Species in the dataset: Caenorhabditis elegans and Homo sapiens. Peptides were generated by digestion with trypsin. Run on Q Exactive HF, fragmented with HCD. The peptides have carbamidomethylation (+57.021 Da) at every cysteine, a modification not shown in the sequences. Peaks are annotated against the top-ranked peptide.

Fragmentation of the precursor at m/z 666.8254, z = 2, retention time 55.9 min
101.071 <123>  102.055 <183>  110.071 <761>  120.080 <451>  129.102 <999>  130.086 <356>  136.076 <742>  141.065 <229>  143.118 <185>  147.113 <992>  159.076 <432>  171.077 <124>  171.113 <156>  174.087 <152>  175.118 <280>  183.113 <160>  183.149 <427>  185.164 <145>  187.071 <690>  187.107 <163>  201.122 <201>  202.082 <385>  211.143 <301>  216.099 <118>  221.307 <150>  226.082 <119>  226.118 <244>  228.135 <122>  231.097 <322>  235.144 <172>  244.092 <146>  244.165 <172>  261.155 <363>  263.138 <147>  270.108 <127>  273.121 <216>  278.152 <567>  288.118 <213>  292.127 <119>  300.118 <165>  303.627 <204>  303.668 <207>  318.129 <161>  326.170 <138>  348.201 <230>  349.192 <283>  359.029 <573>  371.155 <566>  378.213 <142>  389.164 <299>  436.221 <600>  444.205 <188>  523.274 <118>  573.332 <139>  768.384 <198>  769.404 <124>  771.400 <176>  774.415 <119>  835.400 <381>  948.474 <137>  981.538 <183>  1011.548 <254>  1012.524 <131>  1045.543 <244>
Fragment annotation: 147.113 = y1 +K, 261.155 = y2 +N, 573.332 = y5 +ALQ, 835.400 = y7 +DM(ox), 948.474 = y8 +L, 1045.543 = y9 +P, 523.274 = y9++, 187.071 = b2 +GE, 288.118 = b3 +T, 129.102 = y1-H2O, 130.086 = y1-NH3, 771.400 = y7-CH4SO, 981.538 = y9-CH4SO, 270.108 = b3-H2O, 159.076 = a2, 326.170 = int. PLD, 101.071 = imm. Q, 102.055 = imm. E
Ranked matches:
#1 GETPLDM(ox)ALQNK 99%
Molecular formula: C55H93N15O21S | Error: -2.2 ppm | Matched intensity: 33% | Protein match: Palmitoyltransferase ZDHHC13 (ZDHHC13, Q8IUH4) | Residues: 250-261 | Measured neutral mass: 1331.636 Da